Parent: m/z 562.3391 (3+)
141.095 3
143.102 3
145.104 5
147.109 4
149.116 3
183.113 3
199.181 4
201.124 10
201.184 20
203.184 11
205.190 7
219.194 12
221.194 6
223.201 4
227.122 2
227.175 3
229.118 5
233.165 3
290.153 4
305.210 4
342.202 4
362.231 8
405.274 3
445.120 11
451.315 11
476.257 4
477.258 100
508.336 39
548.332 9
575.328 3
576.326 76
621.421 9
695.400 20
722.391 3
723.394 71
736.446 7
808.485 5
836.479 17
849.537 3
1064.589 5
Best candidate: [+304.2054]-GDVFLLDLGK[+304.2054] (confidence 0.99)
Modified residues: an iTRAQ 8-plex tag on the N-terminus and an iTRAQ 8-plex tag on K10
Elemental formula: C64[13C]14H129N17[15N]2O21
Mass error: -3.9 ppm
Matched intensity: 78%
Backbone bonds with an ion: 9 of 9
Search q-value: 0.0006
Protein match: Villin-1 (Vil1, A6JVU7)
Residues the ladder does not order: none
Fragment matches: 477.258 b2 | 576.326 b3 | 723.394 b4 | 508.336 y2 | 695.400 a4 | 836.479 b5 | 451.315 y1 | 201.124 LD-CO internal | 548.332 a3 | 621.421 y3 | 362.231 b1 | 736.446 y4 | 1064.589 b7 | 229.118 LD internal | 808.485 a5 | 305.210 cleaved tag | 199.181 LL-CO internal | 342.202 LLD internal | 227.175 LL internal | 849.537 y5

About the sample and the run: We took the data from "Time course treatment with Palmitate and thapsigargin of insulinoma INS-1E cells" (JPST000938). Taxon: Rattus rattus. Protease: trypsin. The spectra come from LTQ Orbitrap Velos, and fragmentation was by HCD.